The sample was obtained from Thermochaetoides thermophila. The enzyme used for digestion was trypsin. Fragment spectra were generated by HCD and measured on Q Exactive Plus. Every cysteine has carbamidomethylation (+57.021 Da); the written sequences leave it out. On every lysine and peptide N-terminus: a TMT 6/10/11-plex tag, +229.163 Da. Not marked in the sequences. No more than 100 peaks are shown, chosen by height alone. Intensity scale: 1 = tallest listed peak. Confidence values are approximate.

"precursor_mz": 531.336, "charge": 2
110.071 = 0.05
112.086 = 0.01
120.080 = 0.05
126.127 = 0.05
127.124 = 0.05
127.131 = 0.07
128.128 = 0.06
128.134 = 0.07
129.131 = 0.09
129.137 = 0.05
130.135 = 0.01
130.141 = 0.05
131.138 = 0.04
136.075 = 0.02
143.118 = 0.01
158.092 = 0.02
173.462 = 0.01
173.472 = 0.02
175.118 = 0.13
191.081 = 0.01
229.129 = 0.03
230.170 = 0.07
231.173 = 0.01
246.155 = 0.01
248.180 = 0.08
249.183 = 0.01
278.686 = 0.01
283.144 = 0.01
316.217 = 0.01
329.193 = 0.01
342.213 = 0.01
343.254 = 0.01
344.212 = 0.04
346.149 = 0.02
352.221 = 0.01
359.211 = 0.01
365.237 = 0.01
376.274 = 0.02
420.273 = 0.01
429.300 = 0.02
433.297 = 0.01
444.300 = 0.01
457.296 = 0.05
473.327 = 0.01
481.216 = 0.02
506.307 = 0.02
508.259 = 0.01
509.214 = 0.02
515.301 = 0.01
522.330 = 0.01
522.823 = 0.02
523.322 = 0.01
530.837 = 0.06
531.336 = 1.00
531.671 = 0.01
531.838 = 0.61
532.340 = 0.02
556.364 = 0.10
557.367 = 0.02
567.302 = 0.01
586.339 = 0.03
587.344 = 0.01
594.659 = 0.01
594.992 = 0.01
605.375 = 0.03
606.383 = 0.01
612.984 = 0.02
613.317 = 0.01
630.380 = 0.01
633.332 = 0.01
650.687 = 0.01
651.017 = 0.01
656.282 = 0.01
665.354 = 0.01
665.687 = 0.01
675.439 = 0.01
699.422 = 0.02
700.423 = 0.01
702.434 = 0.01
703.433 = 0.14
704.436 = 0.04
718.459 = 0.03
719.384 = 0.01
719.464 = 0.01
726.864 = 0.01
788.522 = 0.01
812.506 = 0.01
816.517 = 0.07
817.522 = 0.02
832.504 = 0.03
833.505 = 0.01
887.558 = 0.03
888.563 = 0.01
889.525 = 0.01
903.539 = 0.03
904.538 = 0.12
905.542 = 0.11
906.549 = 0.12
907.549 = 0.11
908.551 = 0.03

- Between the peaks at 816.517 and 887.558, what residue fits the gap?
  Measured gap 71.041 versus residue mass 71.037: a match to alanine (A).

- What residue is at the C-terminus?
  R, that is, arginine.

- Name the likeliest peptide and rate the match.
  NIVFIAR
Confidence: 0.99

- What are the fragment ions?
  - 112.09: imm(R-17)
- 120.08: imm(F)
- 126.13: reporter ion
- 127.12: reporter ion
- 127.13: reporter ion
- 128.13: reporter ion
- 128.13: reporter ion
- 129.13: reporter ion
- 129.14: reporter ion
- 130.14: reporter ion
- 130.14: reporter ion
- 131.14: reporter ion
- 158.09: y1-17
- 175.12: y1
- 229.13: y2-17
- 230.17: whole tag
- 231.17: whole tag M+1
- 246.16: y2
- 316.22: a1
- 342.21: y3-17
- 344.21: b1
- 429.30: a2
- 457.30: b2
- 506.31: y4
- 522.33: prec-18^2
- 522.82: prec-17^2
- 523.32: prec-17^2 M+1
- 531.34: prec^2
- 531.84: prec^2 M+1
- 532.34: prec^2 M+2
- 556.36: b3
- 557.37: b3 M+1
- 605.38: y5
- 606.38: y5 M+1
- 675.44: a4
- 703.43: b4
- 704.44: b4 M+1
- 718.46: y6
- 719.46: y6 M+1
- 788.52: a5
- 816.52: b5
- 817.52: b5 M+1
- 887.56: b6
- 888.56: b6 M+1